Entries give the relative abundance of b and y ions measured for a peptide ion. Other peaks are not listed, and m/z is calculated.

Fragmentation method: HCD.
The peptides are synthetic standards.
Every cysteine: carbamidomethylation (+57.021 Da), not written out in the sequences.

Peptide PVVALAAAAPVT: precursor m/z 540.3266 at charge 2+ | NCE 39
```text
120.066: 21 = y1
197.128: 100 = b2
219.134: 8 = y2
296.197: 39 = b3
316.187: 37 = y3
367.234: 48 = b4
387.224: 3 = y4
480.318: 22 = b5
551.355: 41 = b6
622.392: 56 = b7
693.429: 34 = b8
764.466: 7 = b9
```

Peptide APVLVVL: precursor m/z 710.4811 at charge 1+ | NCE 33
```text
169.097: 17 = b2
231.170: 13 = y2
268.166: 60 = b3
381.250: 100 = b4
480.318: 87 = b5
579.386: 23 = b6
639.444: 2 = y6
```

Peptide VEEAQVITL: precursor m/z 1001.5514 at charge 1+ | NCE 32
```text
229.118: 47 = b2
233.150: 11 = y2
358.161: 57 = b3
429.198: 52 = b4
557.257: 100 = b5
656.325: 66 = b6
769.409: 6 = b7
870.457: 3 = b8
```

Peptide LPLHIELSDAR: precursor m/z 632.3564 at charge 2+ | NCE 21
```text
175.119: 3 = y1
211.144: 10 = b2
246.156: 100 = y2
324.228: 6 = b3
448.215: 5 = y4
461.287: 17 = b4
470.746: 30 = y8^2
527.288: 28 = y9^2
561.299: 6 = y5
574.371: 18 = b5
575.814: 57 = y10^2
690.342: 27 = y6
703.414: 6 = b6
803.426: 24 = y7
816.498: 5 = b7
940.485: 13 = y8
1018.557: 79 = b9
1053.569: 9 = y9
1150.621: 2 = y10
```

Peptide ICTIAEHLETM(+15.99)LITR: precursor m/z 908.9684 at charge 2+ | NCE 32
```text
175.119: 45 = y1
274.122: 92 = b2
276.167: 13 = y2
375.170: 100 = b3
389.251: 14 = y3
502.335: 13 = y4
565.305: 20 = y9^2
665.345: 16 = y11^2
721.887: 16 = y12^2
750.418: 39 = y6
772.411: 37 = y13^2
825.392: 57 = b7
852.426: 45 = y14^2
879.460: 51 = y7
938.476: 20 = b8
992.544: 71 = y8
1067.519: 11 = b9
1129.603: 69 = y9
1258.646: 60 = y10
1329.683: 78 = y11
1543.815: 14 = y13
```

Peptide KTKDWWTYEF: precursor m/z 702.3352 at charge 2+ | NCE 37
```text
166.086: 100 = y1
230.150: 18 = b2
295.129: 10 = y2
358.245: 18 = b3
458.192: 5 = y3
473.272: 12 = b4
473.743: 5 = b7^2
555.274: 4 = b8^2
659.351: 22 = b5
845.430: 21 = b6
946.478: 25 = b7
1109.542: 11 = b8
1238.584: 3 = b9
```

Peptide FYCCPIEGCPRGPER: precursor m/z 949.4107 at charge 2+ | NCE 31
```text
175.119: 92 = y1
311.139: 35 = b2
401.214: 7 = y3
458.236: 75 = y4
464.725: 56 = y8^2
471.170: 59 = b3
631.200: 28 = b4
634.314: 56 = y11^2
711.390: 20 = y6
714.330: 29 = y12^2
794.345: 58 = y13^2
841.337: 8 = b6
875.877: 22 = y14^2
928.442: 100 = y8
970.380: 24 = b7
1187.432: 6 = b9
1267.621: 24 = y11
1440.586: 9 = b11
1723.703: 8 = b14
```

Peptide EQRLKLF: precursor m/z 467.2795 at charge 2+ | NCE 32
```text
166.086: 40 = y1
258.108: 2 = b2
279.170: 26 = y2
328.198: 3 = b5^2
384.740: 66 = b6^2
402.758: 10 = y6^2
407.265: 5 = y3
414.210: 16 = b3
520.349: 1 = y4
527.294: 13 = b4
655.389: 100 = b5
676.450: 8 = y5
768.473: 17 = b6
804.509: 4 = y6
```

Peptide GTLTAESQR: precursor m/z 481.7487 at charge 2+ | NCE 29
```text
159.076: 11 = b2
175.119: 9 = y1
272.160: 4 = b3
303.178: 4 = y2
346.172: 5 = y6^2
373.208: 11 = b4
390.210: 19 = y3
402.714: 17 = y7^2
444.245: 7 = b5
519.252: 43 = y4
573.288: 4 = b6
590.289: 68 = y5
691.337: 100 = y6
804.421: 25 = y7
```

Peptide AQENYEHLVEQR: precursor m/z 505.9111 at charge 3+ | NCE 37
```text
175.119: 28 = y1
200.103: 31 = b2
303.178: 69 = y2
329.146: 3 = b3
391.219: 42 = y6^2
432.220: 42 = y3
455.741: 5 = y7^2
531.289: 87 = y4
537.272: 11 = y8^2
594.294: 10 = y9^2
644.373: 100 = y5
658.815: 6 = y10^2
781.432: 74 = y6
910.474: 35 = y7
1073.537: 11 = y8
1187.580: 2 = y9
```

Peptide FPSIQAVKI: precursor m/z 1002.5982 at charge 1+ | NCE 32
```text
245.128: 24 = b2
260.197: 23 = y2
332.160: 35 = b3
430.302: 15 = y4
445.245: 18 = b4
558.361: 26 = y5
573.303: 59 = b5
644.340: 100 = b6
671.445: 13 = y6
743.409: 74 = b7
855.530: 12 = y8
871.504: 29 = b8
```

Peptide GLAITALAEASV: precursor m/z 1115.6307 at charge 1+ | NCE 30
```text
171.113: 5 = b2
242.150: 33 = b3
355.234: 17 = b4
456.282: 22 = b5
527.319: 100 = b6
640.403: 32 = b7
711.440: 23 = b8
840.483: 17 = b9
```

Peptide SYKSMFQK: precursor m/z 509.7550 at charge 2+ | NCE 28
```text
147.113: 33 = y1
251.103: 15 = b2
275.171: 10 = y2
384.707: 44 = y6^2
422.240: 26 = y3
466.230: 38 = b4
553.280: 15 = y4
597.270: 8 = b5
640.312: 90 = y5
744.339: 15 = b6
768.407: 100 = y6
872.397: 8 = b7
931.471: 8 = y7
```